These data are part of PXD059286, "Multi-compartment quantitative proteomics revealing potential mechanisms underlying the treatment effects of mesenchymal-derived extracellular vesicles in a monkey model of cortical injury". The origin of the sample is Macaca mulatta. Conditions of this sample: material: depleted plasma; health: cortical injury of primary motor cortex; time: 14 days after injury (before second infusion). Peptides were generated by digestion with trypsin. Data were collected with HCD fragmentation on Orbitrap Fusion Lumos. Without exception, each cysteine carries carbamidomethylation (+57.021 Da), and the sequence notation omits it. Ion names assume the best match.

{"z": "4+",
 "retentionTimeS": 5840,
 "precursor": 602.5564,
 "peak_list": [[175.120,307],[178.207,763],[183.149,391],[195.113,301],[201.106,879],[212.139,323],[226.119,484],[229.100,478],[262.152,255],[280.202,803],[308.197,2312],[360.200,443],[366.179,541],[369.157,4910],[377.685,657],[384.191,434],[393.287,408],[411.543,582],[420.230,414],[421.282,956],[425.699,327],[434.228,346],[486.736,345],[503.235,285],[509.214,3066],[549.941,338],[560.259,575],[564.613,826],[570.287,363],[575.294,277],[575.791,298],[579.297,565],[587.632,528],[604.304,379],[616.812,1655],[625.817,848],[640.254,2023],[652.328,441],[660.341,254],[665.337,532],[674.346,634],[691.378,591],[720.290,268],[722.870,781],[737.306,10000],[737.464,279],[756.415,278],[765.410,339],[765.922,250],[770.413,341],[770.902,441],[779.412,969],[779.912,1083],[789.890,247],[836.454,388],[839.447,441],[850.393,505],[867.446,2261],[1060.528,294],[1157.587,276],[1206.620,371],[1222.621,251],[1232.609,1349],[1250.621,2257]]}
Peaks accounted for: 737.306: y(6); 369.157: y(6)++; 509.214: y(4); 308.197: PPL internal; 867.446: b(8); 1250.621: b(12); 640.254: y(5); 616.812: b(12)-H2O++; 1232.609: b(12)-H2O; 779.912: b(15)++ M+1; 779.412: b(15)++; 421.282: PPLL internal; 201.106: PM-CO internal; 625.817: b(12)++; 722.870: b(14)++; 377.685: b(7)++; 674.346: b(13)++; 560.259: b(5); 579.297: y(10)++; 366.179: b(3); 665.337: b(13)-H2O++; 850.393: y(7); 226.119: PQ internal; 229.100: PM internal; 770.902: b(15)-NH3++; 839.447: a(8); 384.191: PQGT internal; 570.287: y(10)-H2O++; 434.228: b(8)++; 770.413: b(15)-H2O++; 425.699: y(7)++; 175.120: y(1); 195.113: PP internal; 575.791: b(11)++ M+1; 1060.528: y(9); 503.235: b(4); 575.294: b(11)++; 1157.587: y(10); 262.152: y(2)
Call: DHLHGPPLPQGTPPLLPMSCSR
Chance of being right: 99%
Alternative assignments: n/a
Formula: C105H167N31O30S2 | Precursor error: +1.2 ppm | Precursor neutral mass: 2406.196 Da